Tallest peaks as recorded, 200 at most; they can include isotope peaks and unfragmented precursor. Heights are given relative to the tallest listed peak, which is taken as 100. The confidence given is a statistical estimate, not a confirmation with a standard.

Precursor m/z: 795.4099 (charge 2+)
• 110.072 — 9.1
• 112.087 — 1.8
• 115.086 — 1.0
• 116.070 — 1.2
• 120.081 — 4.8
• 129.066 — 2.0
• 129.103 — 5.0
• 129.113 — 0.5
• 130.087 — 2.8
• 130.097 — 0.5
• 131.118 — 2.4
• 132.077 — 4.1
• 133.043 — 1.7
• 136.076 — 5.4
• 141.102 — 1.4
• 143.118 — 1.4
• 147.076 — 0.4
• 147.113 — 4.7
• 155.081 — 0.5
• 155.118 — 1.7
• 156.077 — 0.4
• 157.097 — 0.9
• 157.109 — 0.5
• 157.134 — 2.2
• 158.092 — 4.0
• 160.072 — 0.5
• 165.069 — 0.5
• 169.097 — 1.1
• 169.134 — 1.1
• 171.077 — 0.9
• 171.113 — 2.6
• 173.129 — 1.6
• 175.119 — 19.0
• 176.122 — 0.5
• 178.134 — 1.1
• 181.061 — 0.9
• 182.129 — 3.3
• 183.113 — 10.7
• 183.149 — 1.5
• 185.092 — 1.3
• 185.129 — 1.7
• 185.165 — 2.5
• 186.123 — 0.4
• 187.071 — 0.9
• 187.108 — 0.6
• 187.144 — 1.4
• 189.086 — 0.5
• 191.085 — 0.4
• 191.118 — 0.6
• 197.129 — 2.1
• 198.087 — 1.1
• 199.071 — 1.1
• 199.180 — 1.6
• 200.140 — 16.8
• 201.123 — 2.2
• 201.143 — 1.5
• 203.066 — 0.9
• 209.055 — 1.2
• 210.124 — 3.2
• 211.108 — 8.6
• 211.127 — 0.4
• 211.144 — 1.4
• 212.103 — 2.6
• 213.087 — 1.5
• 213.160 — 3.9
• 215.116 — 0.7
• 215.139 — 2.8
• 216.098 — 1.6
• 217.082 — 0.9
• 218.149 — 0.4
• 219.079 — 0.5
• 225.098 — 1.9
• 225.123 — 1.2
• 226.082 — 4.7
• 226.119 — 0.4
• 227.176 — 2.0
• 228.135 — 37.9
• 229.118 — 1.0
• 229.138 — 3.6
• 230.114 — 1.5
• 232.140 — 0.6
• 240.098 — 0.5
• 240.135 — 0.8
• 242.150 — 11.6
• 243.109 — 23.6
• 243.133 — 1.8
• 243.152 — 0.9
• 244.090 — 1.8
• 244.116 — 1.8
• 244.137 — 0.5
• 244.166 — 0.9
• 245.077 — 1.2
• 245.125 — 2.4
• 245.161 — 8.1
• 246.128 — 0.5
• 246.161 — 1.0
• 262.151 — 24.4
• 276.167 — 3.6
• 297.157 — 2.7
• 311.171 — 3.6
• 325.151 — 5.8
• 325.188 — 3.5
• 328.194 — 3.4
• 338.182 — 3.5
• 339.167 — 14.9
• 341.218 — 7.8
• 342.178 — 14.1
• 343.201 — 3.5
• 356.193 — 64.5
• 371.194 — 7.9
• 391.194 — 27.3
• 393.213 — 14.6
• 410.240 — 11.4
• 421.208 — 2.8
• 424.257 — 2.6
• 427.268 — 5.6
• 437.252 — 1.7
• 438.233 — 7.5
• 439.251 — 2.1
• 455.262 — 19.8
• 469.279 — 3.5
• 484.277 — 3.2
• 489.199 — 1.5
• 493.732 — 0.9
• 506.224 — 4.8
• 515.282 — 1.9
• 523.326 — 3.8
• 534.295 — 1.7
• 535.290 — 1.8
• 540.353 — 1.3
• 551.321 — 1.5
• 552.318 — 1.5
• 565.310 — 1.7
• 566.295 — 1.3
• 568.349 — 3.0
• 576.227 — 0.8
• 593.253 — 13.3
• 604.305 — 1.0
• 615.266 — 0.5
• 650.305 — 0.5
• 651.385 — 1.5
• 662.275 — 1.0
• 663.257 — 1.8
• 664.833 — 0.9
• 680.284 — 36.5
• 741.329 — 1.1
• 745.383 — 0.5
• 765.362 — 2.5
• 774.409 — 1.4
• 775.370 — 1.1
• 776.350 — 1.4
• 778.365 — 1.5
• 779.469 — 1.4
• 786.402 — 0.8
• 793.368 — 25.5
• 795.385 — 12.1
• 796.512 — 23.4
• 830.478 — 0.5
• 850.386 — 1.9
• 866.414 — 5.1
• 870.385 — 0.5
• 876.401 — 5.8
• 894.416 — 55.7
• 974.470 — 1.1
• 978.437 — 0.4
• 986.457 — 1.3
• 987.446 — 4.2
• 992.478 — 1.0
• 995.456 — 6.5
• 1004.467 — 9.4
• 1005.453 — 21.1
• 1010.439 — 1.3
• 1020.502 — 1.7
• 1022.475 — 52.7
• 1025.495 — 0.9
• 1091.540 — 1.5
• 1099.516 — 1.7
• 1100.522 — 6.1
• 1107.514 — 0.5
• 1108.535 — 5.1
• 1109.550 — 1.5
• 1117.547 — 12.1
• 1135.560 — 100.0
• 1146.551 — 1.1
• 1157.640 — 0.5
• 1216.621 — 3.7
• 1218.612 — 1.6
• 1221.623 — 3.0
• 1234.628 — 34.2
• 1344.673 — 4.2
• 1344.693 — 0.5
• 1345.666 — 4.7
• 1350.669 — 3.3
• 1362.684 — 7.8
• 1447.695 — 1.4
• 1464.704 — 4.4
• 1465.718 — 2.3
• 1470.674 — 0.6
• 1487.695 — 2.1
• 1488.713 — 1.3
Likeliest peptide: LNQVLQTLSSDESR
Confidence: very high, 99%
Formula: C65H112N20O26
Calculated mass: 1588.8057 Da
Intensity explained: 72%
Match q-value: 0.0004
Observed mass: 1588.805 Da
Fragment annotation: 112.087 [immonium R-NH3]; 129.113 [immonium R]; 157.109 [y1-H2O]; 158.092 [y1-NH3]; 173.129 [int. LS-CO]; 175.119 [y1]; 176.122 [y1+i]; 183.113 [int. LS-H2O]; 185.165 [int. VL-CO]; 187.144 [int. TL-CO]; 189.086 [int. ES-CO]; 197.129 [int. TL-H2O]; 199.071 [int. ES-H2O]; 200.140 [a2]; 201.123 [int. LS]; 201.143 [a2+i]; 203.066 [int. SD]; 210.124 [b2-H2O]; 211.108 [b2-NH3]; 211.127 [b2-H2O+i]; 212.103 [int. QT-H2O]; 213.160 [int. VL]; 215.139 [int. TL]; 217.082 [int. ES]; 228.135 [b2]; 229.138 [b2+i]; 230.114 [int. QT]; 242.150 [int. LQ]; 243.109 [int. NQ]; 243.152 [int. LQ+i]; 245.077 [int. DE]; 245.125 [y2-NH3]; 246.128 [y2-NH3+i]; 262.151 [y2]; 328.194 [a3]; 338.182 [b3-H2O]; 339.167 [b3-NH3]; 341.218 [int. QVL]; 342.178 [int. NQV]; 356.193 [b3]; 391.194 [y3]; 427.268 [a4]; 437.252 [b4-H2O]; 438.233 [b4-NH3]; 455.262 [b4]; 469.279 [int. QVLQ]; 489.199 [y4-NH3]; 506.224 [y4]; 540.353 [a5]; 551.321 [b5-NH3]; 568.349 [b5]; 576.227 [y5-NH3]; 593.253 [y5]; 662.275 [y6-H2O]; 663.257 [y6-NH3]; 680.284 [y6]; 776.350 [y7-NH3]; 786.402 [prec-H2O(2+)]; 793.368 [y7]; 876.401 [y8-H2O]; 894.416 [y8]; 1004.467 [y9-H2O]; 1005.453 [y9-NH3]; 1022.475 [y9]; 1117.547 [y10-H2O]; 1135.560 [y10]; 1216.621 [y11-H2O]; 1234.628 [y11]; 1344.673 [y12-H2O]; 1345.666 [y12-NH3]; 1362.684 [y12]

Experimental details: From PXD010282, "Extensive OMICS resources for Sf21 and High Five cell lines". Species listed for the study: Spodoptera frugiperda and Trichoplusia ni. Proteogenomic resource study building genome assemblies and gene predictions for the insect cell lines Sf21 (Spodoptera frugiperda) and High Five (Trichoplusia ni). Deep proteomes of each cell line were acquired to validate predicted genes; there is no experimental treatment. Enzyme: trypsin. Fragment m/z values are singly charged equivalents where a charge could be assigned, and as recorded otherwise.